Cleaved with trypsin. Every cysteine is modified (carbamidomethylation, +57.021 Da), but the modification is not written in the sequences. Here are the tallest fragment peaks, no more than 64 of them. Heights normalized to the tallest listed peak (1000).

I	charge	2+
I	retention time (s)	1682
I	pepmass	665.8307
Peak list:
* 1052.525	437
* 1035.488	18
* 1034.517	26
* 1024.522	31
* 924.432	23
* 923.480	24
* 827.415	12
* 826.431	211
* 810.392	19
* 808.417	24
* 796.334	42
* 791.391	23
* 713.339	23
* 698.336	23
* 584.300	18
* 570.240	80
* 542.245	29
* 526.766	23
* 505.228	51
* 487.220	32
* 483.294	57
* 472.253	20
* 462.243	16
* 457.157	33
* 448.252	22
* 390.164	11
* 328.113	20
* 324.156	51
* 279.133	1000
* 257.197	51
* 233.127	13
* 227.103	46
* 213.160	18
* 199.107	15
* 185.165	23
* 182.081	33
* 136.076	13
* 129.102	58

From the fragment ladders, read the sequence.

Precursor record: m/z 665.8307 | charge 2+ | neutral mass 1329.647 Da.

For the y series, read from the C-terminus and start from water plus a proton (19.018):
y1 182.081: +163.063 = Y
y2 279.133: +97.052 = P
y4 505.228: +226.095 = a gap (could be E + P, in either order)
From the final y ion to the full peptide (MH+): 825.43 = unidentified residues

Starting from a proton (1.007), the b series reads from the N-terminus:
b2 257.197: +256.190 = maybe K + K
b? 584.300: +327.103 = unidentified residues
b? 713.339: +129.039 = E
b? 826.431: +113.092 = L/I
b? 923.480: +97.049 = P
b? 1052.525: +129.045 = E
What remains between the final b ion and the whole peptide (MH+, less water)? 260.12 = a gap (could be L/I + M(+15.99), or P + Y, in either order)

Partial sequence: <gap 256.190><gap 327.103>ELPEPY. L = Leu or Ile.

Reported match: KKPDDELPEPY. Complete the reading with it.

KK accounts for the 256.190 gap (calc. 256.190).
PDD accounts for the 327.103 gap (calc. 327.107).
The whole peptide comes to 1329.645 Da, against 1329.647 measured.

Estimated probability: 0.99
Annotated peaks:
279.133	y2
1052.525	b9
826.431	b7
570.240	internal-PDDEL
324.156	internal-PEP
257.197	b2
505.228	y4
227.103	internal-PE
457.157	internal-PDDE
182.081	y1
487.220	y4-H2O
1024.522	a9
1034.517	b9-H2O
923.480	b8
808.417	b7-H2O
713.339	b6
526.766	b9(2+)
328.113	internal-PDD
584.300	b5
1035.488	b9-NH3
462.243	b8(2+)
199.107	internal-PE-CO
136.076	immonium Y
390.164	y3-H2O